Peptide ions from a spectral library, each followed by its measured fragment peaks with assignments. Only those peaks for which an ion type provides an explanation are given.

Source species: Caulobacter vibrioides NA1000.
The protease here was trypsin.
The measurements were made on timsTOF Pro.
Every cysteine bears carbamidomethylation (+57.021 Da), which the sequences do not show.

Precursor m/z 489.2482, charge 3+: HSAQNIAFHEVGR
<pre>
* 269.62 -> 4 <b5^2>
* 285.13 -> 6 <internal FH>
* 296.14 -> 4 <b3>
* 314.14 -> 4 <internal AQN>
* 331.21 -> 22 <y3>
* 356.17 -> 5 <internal AFH>
* 424.20 -> 26 <b4>
* 460.25 -> 31 <y4>
* 513.26 -> 10 <y9-17^2>
* 520.23 -> 16 <b5-18>
* 521.21 -> 6 <b5-17>
* 538.24 -> 59 <b5>
* 577.29 -> 6 <y10-17^2>
* 597.31 -> 100 <y5>
* 621.33 -> 8 <y11^2>
* 623.33 -> 4 <a6>
* 633.31 -> 9 <b6-18>
* 646.32 -> 39 <b12^2>
* 651.32 -> 23 <b6>
* 722.36 -> 26 <b7>
* 726.37 -> 4 <y6-18>
* 727.35 -> 8 <y6-17>
* 815.42 -> 45 <y7>
* 928.51 -> 7 <y8>
* 1042.54 -> 10 <y9>
* 1310.65 -> 4 <y12-18>
* 1465.73 -> 34 <precursor>
</pre>
Reliability: confident, 99%

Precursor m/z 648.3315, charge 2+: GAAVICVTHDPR
<pre>
* 200.10 -> 4 <b3>
* 271.18 -> 11 <a4>
* 272.17 -> 100 <y2>
* 274.12 -> 5 <internal IC>
* 299.17 -> 5 <b4>
* 338.18 -> 2 <internal VTH>
* 384.26 -> 5 <a5>
* 412.26 -> 6 <b5>
* 453.21 -> 3 <internal VTHD>
* 524.26 -> 7 <y4>
* 572.28 -> 3 <b6>
* 575.29 -> 2 <y10-18^2>
* 608.28 -> 4 <y5-17>
* 625.30 -> 18 <y5>
* 724.37 -> 11 <y6>
* 867.38 -> 4 <y7-17>
* 884.41 -> 49 <y7>
* 909.46 -> 3 <b9>
* 997.49 -> 40 <y8>
* 1024.49 -> 40 <b10>
* 1096.55 -> 7 <y9>
* 1295.66 -> 31 <precursor>
</pre>
Reliability: confident, 99%

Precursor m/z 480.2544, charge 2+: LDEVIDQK
<pre>
* 229.12 -> 22 <b2>
* 258.14 -> 23 <y2-17>
* 275.17 -> 24 <y2>
* 340.15 -> 9 <b3-18>
* 344.15 -> 23 <internal DEV>
* 358.16 -> 22 <b3>
* 390.20 -> 67 <y3>
* 439.21 -> 9 <b4-18>
* 486.25 -> 17 <y4-17>
* 503.28 -> 94 <y4>
* 602.34 -> 23 <y5>
* 731.39 -> 82 <y6>
* 829.41 -> 12 <y7-17>
* 846.42 -> 100 <y7>
</pre>
Reliability: confident, 99%

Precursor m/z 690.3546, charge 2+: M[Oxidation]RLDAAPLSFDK
<pre>
* 262.14 -> 4 <y2>
* 496.24 -> 9 <y4>
* 532.26 -> 2 <b4>
* 603.29 -> 4 <b5>
* 658.35 -> 15 <precursor-64^2>
* 674.33 -> 7 <b6>
* 681.84 -> 2 <precursor-17^2>
* 706.37 -> 3 <y6>
* 760.39 -> 10 <y7-17>
* 848.45 -> 2 <y8>
* 884.47 -> 3 <b8>
* 1379.70 -> 100 <precursor>
</pre>
Reliability: confident, 99%